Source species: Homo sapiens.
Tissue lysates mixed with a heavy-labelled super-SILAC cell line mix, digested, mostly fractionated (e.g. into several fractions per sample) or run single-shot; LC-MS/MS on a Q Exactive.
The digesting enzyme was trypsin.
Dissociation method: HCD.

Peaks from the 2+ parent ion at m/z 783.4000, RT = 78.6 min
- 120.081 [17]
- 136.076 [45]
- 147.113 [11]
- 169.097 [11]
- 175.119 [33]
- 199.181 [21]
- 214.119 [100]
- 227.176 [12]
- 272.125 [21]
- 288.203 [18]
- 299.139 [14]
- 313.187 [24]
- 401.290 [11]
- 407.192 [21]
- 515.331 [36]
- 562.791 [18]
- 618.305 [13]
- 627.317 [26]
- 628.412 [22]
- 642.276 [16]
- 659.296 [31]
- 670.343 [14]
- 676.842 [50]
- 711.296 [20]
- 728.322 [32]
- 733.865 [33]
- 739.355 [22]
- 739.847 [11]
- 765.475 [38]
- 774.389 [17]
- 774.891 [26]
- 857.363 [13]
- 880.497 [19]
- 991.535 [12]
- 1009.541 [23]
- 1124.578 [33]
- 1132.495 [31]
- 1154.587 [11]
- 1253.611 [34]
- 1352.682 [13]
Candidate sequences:
  VNVEDEN(+0.98)HINIIR [firm, 99%]
PTMs: deamidation on N7 | Calculated monoisotopic mass: 1564.7845 Da | Error: +0.6 ppm | Explained intensity: 65% | Backbone bonds with an ion: 12 of 12 | Protein: Carboxypeptidase B (CPB1, P15086) | Protein's organism: Homo sapiens | Observed mass: 1564.785 Da
Assigned peaks: y1+ = 175.12 | int(II-CO) = 199.18 | b2+ = 214.12 | int(II) = 227.18 | y2+ = 288.20 | b3+ = 313.19 | y3+ = 401.29 | y4+ = 515.33 | y9++ = 562.79 | y10-H2O++ = 618.31 | y10++ = 627.32 | y5+ = 628.41 | y11++ = 676.84 | y12++ = 733.87 | y6+ = 765.48 | p-H2O++ = 774.39 | p-NH3++ = 774.89 | y7+ = 880.50 | y8-H2O+ = 991.54 | y8+ = 1009.54 | y9+ = 1124.58 | y10+ = 1253.61 | y11+ = 1352.68